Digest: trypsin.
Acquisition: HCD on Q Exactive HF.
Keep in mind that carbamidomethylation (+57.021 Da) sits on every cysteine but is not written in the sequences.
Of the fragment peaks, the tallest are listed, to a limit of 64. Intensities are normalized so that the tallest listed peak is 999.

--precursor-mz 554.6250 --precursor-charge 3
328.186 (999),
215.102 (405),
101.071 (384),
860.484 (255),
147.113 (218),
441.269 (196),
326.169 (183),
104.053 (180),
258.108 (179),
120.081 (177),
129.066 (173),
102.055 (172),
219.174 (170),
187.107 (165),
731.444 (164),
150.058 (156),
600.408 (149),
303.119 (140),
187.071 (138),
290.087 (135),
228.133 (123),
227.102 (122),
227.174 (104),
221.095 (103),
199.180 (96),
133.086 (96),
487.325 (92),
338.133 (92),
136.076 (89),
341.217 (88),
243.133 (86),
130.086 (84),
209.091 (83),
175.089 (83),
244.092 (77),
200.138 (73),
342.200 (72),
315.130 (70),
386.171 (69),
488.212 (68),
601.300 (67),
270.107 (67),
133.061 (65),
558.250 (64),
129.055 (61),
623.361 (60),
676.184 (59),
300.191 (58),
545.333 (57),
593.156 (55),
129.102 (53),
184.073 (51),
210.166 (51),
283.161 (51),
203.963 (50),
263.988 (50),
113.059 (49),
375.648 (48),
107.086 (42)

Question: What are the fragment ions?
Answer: [(101.071, "a2"), (102.055, "imm(E)"), (104.053, "imm(M)"), (129.066, "b2"), (129.102, "y1-H2O"), (130.086, "y1-NH3"), (147.113, "y1"), (244.092, "b3"), (258.108, "int(ADA)"), (315.130, "b4"), (341.217, "int(INL)"), (386.171, "b5"), (487.325, "y4"), (600.408, "y5"), (731.444, "y6"), (860.484, "y7")]

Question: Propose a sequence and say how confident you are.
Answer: GADAAMTAIEMINLIK
Probability correct: 0.99